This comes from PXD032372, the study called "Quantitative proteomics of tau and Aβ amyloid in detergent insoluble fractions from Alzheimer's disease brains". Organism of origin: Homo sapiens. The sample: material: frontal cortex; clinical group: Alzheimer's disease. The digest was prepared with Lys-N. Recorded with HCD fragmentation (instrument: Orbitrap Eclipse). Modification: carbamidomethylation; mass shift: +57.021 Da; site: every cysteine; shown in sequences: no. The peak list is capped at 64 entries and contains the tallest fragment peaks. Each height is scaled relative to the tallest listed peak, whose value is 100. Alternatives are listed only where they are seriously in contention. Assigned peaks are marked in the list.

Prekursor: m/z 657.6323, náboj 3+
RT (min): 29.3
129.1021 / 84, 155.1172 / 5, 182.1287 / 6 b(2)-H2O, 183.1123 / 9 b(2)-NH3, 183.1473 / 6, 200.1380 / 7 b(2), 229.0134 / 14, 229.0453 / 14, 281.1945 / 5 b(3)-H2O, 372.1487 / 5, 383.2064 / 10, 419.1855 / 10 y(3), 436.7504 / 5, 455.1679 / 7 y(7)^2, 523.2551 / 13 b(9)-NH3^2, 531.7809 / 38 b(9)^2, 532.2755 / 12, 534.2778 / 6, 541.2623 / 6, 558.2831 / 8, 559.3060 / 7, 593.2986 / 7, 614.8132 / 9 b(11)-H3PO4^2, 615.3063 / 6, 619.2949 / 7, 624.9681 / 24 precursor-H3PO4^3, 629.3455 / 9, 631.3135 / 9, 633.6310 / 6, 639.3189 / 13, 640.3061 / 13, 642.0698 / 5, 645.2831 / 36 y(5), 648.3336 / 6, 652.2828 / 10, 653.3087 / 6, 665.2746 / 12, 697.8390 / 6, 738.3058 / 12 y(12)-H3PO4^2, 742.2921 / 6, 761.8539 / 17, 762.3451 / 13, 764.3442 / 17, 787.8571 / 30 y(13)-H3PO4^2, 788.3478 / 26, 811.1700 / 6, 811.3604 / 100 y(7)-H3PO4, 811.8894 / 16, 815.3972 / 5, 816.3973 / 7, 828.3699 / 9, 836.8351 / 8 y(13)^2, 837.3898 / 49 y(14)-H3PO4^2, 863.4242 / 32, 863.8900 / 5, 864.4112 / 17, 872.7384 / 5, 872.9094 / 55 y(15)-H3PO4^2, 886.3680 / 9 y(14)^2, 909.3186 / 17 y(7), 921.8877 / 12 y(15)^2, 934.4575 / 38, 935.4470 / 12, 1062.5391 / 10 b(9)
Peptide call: KAVVYRETDPS[Phospho]PEERD [90%]
Mods: phosphorylation on S11
Formula: C80H128N23O33P
Error: -1.6 ppm
Cleavages seen: 6 of 15
Measured neutral mass: 1969.875 Da
Residues whose order the peaks leave open: V4-D9, P10-S11, P12-E13, E14-D16